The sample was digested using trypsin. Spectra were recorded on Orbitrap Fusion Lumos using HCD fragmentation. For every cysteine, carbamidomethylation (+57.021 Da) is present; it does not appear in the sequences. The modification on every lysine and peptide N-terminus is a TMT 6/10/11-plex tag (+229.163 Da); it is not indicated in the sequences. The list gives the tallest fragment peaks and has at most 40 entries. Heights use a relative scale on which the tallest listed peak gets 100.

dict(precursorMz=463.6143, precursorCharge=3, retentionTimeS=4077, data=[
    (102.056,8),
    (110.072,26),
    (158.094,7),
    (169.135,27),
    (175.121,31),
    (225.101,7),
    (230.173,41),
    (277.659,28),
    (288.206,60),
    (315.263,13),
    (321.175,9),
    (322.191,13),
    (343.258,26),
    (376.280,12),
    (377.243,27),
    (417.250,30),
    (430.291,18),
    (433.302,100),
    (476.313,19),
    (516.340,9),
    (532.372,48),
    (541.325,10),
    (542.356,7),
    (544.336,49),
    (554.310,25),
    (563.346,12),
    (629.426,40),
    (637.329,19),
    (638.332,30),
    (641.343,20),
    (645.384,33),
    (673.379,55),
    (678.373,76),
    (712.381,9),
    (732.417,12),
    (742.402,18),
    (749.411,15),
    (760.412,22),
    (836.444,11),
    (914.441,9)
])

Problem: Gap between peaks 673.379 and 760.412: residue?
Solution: Gap: 87.033 | Match: serine (S) | Residue mass: 87.032

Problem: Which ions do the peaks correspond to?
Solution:
376.280  y1
433.302  y2
532.372  y3
629.426  y4
343.258  b1
430.291  b2
544.336  b3
673.379  b4
760.412  b5
742.402  b5-18
315.263  a1
516.340  a3
645.384  a4
732.417  a5
102.056  imm. E
230.173  cleaved tag

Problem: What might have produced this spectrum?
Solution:
1) ISNESPVGK (99%)
Probable co-eluting peptide: FVSDASHELR/3 at m/z 463.92, with y1 175.121, y2 288.206, y3 417.250, b2 476.313, y4 554.310, b3 563.346, y5 641.343, b4 678.373, y6 712.381, b5 749.411, b6 836.444, y8 914.441